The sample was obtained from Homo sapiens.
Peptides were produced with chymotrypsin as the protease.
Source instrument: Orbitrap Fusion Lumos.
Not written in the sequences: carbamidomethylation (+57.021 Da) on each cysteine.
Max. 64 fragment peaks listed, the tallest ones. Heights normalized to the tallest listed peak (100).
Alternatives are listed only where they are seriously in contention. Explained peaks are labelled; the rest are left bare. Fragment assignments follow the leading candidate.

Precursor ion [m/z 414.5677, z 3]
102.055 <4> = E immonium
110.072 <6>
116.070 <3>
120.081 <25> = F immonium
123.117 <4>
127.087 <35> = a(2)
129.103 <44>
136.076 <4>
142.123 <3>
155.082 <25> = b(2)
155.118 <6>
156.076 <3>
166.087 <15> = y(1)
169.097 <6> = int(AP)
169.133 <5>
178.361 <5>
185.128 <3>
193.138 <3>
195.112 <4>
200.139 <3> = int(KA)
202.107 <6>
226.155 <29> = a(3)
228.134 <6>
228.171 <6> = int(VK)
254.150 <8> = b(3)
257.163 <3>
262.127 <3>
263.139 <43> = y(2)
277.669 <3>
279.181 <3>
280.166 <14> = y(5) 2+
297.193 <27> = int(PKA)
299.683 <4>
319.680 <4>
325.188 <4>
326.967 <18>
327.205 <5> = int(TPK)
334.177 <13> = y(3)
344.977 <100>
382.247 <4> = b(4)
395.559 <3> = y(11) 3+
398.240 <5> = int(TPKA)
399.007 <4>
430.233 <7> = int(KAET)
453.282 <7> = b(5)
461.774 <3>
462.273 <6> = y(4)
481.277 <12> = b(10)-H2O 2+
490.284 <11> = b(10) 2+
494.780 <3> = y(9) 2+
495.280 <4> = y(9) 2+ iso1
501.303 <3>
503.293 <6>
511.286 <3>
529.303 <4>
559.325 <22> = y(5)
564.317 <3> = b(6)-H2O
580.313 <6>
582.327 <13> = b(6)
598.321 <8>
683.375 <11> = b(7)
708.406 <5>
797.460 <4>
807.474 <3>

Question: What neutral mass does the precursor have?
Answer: Subtract 1.00728 from the m/z and multiply the result by 3: 1240.681 Da.

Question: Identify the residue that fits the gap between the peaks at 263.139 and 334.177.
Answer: Gap 71.038: alanine (A), residue mass 71.037.

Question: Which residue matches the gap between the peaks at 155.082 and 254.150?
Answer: That is a gap of 99.068, so it matches valine (V) (residue mass 99.068).

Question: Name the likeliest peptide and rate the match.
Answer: GPVKAETPKAPF [0.99]